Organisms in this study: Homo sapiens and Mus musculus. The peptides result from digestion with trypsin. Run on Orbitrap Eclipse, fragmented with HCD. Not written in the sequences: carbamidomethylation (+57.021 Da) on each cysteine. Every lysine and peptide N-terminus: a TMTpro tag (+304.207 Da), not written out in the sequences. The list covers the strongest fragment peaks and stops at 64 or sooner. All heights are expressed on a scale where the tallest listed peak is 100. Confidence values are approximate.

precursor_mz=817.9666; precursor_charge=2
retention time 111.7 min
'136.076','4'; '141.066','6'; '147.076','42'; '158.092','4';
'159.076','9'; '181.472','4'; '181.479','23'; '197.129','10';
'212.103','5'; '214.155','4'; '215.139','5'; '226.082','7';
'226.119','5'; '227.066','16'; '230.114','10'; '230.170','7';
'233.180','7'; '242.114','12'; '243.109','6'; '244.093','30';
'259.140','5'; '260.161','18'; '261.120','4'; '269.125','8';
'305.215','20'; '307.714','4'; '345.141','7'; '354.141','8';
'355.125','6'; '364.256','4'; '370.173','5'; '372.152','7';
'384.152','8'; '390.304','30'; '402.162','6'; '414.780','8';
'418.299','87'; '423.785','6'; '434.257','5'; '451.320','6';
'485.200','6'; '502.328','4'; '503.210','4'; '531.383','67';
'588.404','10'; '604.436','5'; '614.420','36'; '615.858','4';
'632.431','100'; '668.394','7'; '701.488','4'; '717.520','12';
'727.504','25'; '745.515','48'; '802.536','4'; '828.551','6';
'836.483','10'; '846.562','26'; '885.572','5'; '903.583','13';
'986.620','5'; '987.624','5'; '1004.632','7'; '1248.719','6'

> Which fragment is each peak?
internal TG-H2O at 141.066; y1 at 147.076; internal TG at 159.076; internal IT-H2O at 197.129; internal TQ-H2O at 212.103; internal IT at 215.139; internal TQ at 230.114; internal QD at 244.093; y2 at 260.161; cleaved tag at 305.215; internal TQD at 345.141; internal QDQ at 372.152; a1 at 390.304; internal GTQD at 402.162; b1 at 418.299; b2 at 531.383; a3 at 604.436; b3-H2O at 614.420; b3 at 632.431; a4 at 717.520; b4-H2O at 727.504; b4 at 745.515; b5-H2O at 828.551; b5 at 846.562; b6-H2O at 885.572; b6 at 903.583; b7-H2O at 986.620; b7-H2O isotope at 987.624; b7 at 1004.632

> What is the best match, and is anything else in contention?
* IITITGTQDQIQ: 99%

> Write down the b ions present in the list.
b1, b2, b3, b4, b5, b6 and b7.

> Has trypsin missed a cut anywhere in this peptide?
None.